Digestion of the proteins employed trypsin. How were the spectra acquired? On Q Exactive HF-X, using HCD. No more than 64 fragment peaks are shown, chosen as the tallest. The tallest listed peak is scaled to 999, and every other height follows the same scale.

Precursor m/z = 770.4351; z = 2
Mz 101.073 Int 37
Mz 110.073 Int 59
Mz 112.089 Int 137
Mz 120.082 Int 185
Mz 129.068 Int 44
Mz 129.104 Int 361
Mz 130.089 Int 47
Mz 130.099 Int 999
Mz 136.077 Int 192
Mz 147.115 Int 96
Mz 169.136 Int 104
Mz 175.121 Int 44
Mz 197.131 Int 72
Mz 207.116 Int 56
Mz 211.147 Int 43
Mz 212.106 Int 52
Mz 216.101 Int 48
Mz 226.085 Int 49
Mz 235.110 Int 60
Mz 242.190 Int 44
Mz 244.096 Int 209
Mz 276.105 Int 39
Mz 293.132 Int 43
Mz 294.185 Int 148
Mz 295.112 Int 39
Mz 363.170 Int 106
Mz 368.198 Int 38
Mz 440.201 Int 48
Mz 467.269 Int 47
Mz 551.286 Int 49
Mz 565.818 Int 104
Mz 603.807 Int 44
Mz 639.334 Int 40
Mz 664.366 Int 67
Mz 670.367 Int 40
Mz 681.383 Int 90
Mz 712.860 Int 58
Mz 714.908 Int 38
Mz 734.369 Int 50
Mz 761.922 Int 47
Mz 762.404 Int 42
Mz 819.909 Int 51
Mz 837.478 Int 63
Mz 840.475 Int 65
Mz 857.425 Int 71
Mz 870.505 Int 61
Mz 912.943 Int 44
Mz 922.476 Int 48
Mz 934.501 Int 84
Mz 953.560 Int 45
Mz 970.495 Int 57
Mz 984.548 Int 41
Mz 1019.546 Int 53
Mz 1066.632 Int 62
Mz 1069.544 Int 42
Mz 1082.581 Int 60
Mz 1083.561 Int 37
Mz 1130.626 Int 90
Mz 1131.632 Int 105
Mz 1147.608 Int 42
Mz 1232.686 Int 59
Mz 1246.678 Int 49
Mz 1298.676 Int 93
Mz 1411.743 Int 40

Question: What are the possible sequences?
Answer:
1. KLTDELGINYVFK (confidence 0.99)

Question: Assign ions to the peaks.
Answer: 120.082 Imm-F, 129.104 y(1)-H2O, 130.089 y(1)-NH3, 136.077 Imm-Y, 147.115 y(1), 242.190 b(2), 294.185 y(2), 670.367 y(5), 761.922 precursor-NH3 2+, 840.475 y(7), 870.505 b(8), 953.560 y(8), 984.548 b(9), 1147.608 b(10), 1246.678 b(11), 1298.676 y(11), 1411.743 y(12)

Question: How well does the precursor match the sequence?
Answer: Since the calculated m/z is 770.4245, the error works out to +13.8 ppm.